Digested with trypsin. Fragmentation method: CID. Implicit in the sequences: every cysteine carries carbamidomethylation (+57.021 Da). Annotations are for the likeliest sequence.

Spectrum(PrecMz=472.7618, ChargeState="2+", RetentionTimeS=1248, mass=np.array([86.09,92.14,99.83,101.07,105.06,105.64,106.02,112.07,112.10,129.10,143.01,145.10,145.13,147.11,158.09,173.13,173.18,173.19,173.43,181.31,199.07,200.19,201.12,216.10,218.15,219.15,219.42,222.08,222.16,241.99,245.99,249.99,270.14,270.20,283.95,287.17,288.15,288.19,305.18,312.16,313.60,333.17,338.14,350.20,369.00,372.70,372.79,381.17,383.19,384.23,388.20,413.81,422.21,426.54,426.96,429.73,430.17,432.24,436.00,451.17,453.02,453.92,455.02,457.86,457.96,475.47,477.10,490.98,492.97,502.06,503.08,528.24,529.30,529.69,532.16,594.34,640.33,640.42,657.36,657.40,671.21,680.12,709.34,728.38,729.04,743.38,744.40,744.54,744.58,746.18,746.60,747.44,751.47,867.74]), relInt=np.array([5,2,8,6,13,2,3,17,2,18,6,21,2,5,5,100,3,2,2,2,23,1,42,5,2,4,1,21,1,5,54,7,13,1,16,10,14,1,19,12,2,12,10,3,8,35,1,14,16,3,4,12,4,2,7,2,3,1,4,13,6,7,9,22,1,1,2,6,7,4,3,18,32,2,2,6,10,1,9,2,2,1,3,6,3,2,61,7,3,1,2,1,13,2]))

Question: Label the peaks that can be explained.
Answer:
m/z 147.11: y1 +K
m/z 218.15: y2 +A
m/z 333.17: y3 +D
m/z 432.24: y4 +V
m/z 529.30: y5 +P
m/z 657.36: y6 +Q
m/z 372.70: y7 2+ +S
m/z 201.12: b2 +SL
m/z 288.15: b3 +S
m/z 129.10: y1-H2O
m/z 640.33: y6-NH3
m/z 270.14: b3-H2O
m/z 709.34: b7-H2O
m/z 173.13: a2
m/z 312.16: int. PVD
m/z 383.19: int. PVDA
m/z 86.09: imm. L/I

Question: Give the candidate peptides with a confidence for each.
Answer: SLSQPVDAK (90%)